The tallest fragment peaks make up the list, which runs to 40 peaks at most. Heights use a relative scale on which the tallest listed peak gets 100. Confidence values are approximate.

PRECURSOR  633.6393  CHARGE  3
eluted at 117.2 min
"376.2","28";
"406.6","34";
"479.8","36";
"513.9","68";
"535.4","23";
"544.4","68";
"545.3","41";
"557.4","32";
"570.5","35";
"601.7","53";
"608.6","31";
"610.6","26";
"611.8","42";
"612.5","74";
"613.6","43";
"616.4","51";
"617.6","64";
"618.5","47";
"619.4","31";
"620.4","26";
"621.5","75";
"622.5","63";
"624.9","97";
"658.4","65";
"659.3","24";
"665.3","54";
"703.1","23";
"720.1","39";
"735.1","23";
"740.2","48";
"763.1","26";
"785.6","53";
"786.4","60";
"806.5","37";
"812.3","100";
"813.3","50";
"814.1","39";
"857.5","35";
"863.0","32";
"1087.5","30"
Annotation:
665.3: y5+
812.3: y6+ +F
557.4: y9++ +DGE
621.5: y10++ +Q
658.4: b4+
786.4: b5+ +Q
479.8: b7++ +DG
1087.5: b8+ +E
544.4: b8++
806.5: b12++
863.0: b13++ +L
535.4: b8-H2O++
659.3: b4+ 13C
813.3: y6+ 13C
ID: (tmt)-DSLLQDGEFS(fo)M(ox)DLR (0.40)
Precursor neutral mass: 1897.896 Da

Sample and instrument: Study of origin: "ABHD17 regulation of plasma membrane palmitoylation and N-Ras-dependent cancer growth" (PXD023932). Taxon: Homo sapiens. Conditions of this sample: strain: OCI-AML3; material: cells. The digest was prepared with trypsin. Fragmentation by CID. MS2 resolution: low (0.5 m/z tolerance).